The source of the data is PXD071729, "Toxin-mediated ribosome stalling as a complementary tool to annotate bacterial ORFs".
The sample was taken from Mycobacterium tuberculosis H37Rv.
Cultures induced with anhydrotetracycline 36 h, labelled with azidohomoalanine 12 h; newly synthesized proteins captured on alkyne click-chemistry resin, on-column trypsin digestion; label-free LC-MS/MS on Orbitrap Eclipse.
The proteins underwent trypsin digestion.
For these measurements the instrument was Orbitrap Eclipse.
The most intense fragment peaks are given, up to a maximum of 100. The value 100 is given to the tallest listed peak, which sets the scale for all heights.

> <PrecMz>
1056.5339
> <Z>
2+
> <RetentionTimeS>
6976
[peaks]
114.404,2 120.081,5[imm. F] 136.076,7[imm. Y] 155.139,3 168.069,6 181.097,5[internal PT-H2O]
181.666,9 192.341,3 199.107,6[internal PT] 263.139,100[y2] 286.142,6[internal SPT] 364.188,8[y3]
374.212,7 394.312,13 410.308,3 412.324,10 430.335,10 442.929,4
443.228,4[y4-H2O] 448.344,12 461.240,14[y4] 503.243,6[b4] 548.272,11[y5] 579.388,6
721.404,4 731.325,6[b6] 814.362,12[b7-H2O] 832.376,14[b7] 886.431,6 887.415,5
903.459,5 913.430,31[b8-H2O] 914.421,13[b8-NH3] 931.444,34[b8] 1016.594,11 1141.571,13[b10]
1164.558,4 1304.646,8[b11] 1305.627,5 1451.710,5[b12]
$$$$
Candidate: AFFHNNTVPLYFISPTPF
ID confidence: 0.99
Molecular formula: C105H142N22O25; Precursor error: +0.8 ppm; Explained intensity: 71%; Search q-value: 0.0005; From protein: Possible carboxylase (Rv1722, P71980); Protein's organism: Mycobacterium tuberculosis; Observed mass: 2111.053 Da; Termini: one end was not made by the enzyme; Stretches of unproven order: A1-H4, P9-L10, P17-F18